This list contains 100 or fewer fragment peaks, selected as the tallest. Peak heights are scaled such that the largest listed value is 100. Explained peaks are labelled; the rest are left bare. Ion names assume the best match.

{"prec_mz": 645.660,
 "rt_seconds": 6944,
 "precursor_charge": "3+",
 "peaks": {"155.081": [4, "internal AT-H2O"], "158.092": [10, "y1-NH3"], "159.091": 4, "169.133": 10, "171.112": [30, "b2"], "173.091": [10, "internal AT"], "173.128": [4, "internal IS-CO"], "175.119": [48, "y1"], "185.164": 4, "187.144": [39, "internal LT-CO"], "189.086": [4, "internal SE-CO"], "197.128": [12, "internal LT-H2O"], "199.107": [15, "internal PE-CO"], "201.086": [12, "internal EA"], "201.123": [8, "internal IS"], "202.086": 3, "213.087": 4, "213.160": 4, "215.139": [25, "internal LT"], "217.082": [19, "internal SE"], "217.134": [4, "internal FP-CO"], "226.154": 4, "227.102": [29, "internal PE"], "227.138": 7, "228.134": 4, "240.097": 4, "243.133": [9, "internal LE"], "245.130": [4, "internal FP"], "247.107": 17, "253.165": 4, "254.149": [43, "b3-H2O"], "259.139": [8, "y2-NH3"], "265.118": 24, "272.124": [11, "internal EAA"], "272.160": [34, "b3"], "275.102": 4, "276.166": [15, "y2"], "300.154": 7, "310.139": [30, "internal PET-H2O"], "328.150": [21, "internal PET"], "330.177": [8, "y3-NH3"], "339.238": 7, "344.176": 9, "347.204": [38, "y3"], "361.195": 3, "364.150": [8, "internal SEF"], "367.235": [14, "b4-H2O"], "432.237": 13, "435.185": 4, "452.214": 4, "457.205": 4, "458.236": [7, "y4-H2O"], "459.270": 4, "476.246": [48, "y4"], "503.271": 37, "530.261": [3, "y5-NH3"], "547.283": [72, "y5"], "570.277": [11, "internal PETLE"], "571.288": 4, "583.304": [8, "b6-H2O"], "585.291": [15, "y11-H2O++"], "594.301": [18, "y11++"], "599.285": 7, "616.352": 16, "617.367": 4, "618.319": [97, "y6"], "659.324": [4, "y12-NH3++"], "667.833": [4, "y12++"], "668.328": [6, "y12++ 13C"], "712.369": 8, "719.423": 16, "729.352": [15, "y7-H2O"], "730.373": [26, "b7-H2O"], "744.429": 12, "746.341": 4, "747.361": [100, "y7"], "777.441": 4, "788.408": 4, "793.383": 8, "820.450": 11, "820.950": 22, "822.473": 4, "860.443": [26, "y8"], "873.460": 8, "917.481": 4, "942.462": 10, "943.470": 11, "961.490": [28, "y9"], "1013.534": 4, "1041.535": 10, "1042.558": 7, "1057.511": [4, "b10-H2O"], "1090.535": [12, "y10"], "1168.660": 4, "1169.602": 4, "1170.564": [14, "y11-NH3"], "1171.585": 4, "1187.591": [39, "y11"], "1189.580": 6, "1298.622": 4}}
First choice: GLTISEFPETLEAAEATR
Match confidence: almost certain
Alternatives: nothing close
Modifications: none | Molecular formula: C84H135N21O31 | Monoisotopic mass: 1933.9633 Da | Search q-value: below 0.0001 | Order not fixed by the main ion series: G1-L2, I4-E6
Likely also present: EYSDLRPVVEQIAAWR/3 at m/z 644.67, with y2 361.195, y3 432.237, y4 503.271, y5 616.352, y7 873.460

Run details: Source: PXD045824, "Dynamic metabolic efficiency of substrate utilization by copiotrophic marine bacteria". The study's record names Alteromonas macleodii and Ruegeria pomeroyi DSS-3. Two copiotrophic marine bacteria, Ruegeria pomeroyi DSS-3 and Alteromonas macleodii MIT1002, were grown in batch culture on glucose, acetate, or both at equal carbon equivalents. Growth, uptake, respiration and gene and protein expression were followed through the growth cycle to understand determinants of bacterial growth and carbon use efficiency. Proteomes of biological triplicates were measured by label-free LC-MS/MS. Digestion protease: trypsin. The instrument was Orbitrap Fusion.